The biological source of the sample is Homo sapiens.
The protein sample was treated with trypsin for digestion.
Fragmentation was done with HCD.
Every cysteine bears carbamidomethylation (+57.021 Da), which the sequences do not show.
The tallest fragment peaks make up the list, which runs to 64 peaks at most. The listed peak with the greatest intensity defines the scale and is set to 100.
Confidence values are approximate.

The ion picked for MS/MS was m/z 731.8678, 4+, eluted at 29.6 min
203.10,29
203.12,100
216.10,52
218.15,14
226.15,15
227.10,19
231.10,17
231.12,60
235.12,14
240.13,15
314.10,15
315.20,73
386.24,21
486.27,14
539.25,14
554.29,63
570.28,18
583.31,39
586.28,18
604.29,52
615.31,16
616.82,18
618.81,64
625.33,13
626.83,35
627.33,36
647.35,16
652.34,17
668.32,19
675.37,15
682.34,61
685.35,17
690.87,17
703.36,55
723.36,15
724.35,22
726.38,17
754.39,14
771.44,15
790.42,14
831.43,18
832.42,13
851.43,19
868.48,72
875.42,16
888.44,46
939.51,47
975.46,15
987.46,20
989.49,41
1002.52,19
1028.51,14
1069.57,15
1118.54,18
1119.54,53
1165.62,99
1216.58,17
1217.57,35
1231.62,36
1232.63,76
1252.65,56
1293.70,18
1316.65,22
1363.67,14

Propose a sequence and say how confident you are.
KTESASVQGRNTDVAQSPEAPKQEAPAK
Conf.: 99%

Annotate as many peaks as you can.
1165.62 -> y11+; 315.20 -> y3+; 868.48 -> y8+; 554.29 -> int PKQEA; 682.34 -> y13-NH3++; 1252.65 -> y12+; 703.36 -> b7+; 604.29 -> b6+; 216.10 -> int NT; 939.51 -> y9+; 888.44 -> b9+; 583.31 -> y11++; 627.33 -> y12++ isotope; 1231.62 -> y24-NH3++; 626.83 -> y12++; 203.10 -> int TE-CO; 386.24 -> y4+; 227.10 -> int PE; 831.43 -> b8+; 586.28 -> b6-H2O+; 685.35 -> b7-H2O+; 690.87 -> y13++; 231.10 -> int TE; 726.38 -> y14++; 875.42 -> y17-NH3++; 675.37 -> a7+; 240.13 -> int APA; 226.15 -> int PK; 771.44 -> y7+; 218.15 -> y2+; 1363.67 -> y13-NH3+; 625.33 -> y6-H2O+

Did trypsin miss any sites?
n = 3; after K1, R10 and K22.

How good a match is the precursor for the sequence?
The calculated m/z is 731.8732, so the error is -7.3 ppm.

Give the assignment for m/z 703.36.
m/z 703.36: b7+, the first 7 residues (KTESASV), charge 1+.